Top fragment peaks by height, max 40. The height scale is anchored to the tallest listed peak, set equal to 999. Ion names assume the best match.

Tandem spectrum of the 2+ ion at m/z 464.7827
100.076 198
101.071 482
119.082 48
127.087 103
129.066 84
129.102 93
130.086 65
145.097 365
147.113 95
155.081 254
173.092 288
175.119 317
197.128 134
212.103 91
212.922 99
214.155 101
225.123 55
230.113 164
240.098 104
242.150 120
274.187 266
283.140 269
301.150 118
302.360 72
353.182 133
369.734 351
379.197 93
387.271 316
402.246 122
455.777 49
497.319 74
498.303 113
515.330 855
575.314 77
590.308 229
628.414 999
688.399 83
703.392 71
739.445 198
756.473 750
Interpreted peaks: 175.119 -> y1 +R, 274.187 -> y2 +V, 387.271 -> y3 +I, 515.330 -> y4 +Q, 628.414 -> y5 +I, 756.473 -> y6 +Q, 173.092 -> b2 +AT, 301.150 -> b3 +Q, 497.319 -> y4-18, 498.303 -> y4-17, 739.445 -> y6-17, 155.081 -> b2-18, 283.140 -> b3-18, 145.097 -> a2, 455.777 -> precursor-18^2, 212.103 -> int(TQ-18), 214.155 -> int(QI-28), 230.113 -> int(TQ), 242.150 -> int(QI), 101.071 -> immonium Q
Candidate peptides:
* ATQIQIVR: near certain
Mods: none
Chemical formula: C40H73N13O12
Explained intensity: 73%
Bonds covered: 6 of 7
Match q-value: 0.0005
Neutral mass: 927.551 Da

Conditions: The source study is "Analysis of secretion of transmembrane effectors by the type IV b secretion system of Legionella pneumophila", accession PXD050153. The sample was obtained from Legionella pneumophila. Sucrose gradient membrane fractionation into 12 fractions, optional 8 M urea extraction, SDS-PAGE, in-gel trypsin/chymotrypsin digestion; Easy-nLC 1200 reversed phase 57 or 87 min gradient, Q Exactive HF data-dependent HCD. Digestion: trypsin. Acquired with HCD fragmentation.